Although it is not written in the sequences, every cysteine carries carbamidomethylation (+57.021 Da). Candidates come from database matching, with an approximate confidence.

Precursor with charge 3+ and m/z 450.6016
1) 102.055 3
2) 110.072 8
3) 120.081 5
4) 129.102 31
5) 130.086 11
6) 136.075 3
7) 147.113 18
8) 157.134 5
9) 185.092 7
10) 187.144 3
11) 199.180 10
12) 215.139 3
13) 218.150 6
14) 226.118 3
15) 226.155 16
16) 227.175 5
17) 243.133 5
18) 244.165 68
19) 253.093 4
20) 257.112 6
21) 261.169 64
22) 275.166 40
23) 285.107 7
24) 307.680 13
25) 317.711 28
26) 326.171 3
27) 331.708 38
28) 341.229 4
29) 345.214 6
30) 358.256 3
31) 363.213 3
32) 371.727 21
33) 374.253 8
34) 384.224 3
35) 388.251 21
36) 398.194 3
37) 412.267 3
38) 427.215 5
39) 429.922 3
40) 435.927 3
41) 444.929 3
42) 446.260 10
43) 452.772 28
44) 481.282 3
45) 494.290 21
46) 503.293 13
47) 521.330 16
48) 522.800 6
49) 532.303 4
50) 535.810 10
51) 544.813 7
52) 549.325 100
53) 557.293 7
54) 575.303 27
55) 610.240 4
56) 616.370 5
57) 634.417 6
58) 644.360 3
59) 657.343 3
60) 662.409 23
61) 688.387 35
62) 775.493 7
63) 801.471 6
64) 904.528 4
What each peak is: 147.11 y_1+, 244.17 y_2+, 345.21 y_3+, 446.26 y_4+, 575.30 y_5+, 688.39 y_6+, 801.47 y_7+, 341.23 b_3+, 412.27 b_4+, 549.33 b_5+, 275.17 b_5++, 662.41 b_6+, 331.71 b_6++, 775.49 b_7+, 388.25 b_7++, 904.53 b_8+, 452.77 b_8++, 503.29 b_9++, 129.10 y_1-H2O+, 130.09 y_1-NH3+, 226.16 y_2-H2O+, 557.29 y_5-H2O+, 532.30 b_5-NH3+, 494.29 b_9-H2O++, 544.81 b_10-H2O++, 157.13 a_2+, 521.33 a_5+, 634.42 a_6+, 444.93 parent-NH3+++, 199.18 LL-CO internal, 215.14 LE-CO internal, 227.18 LL internal, 243.13 LE internal, 102.06 immonium E, 110.07 immonium H
Sequences that fit: {"ALRAHLLETTPK": 0.99}
Elemental formula: C60H104N18O17
Precursor error: +0.2 ppm
Explained intensity: 72%
Bond coverage: 9 of 11
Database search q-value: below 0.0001
Protein's organism: Homo sapiens
Precursor neutral mass: 1348.783 Da

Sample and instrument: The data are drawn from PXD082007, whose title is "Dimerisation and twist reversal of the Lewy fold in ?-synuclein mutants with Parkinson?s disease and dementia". Derived from Homo sapiens. Sample details: material: brain; extract: sarkosyl-insoluble fraction; clinical group: Parkinson's disease; method: label-free LC-MS/MS, Q Exactive Plus. Proteins were digested with trypsin. The data were collected using HCD fragmentation.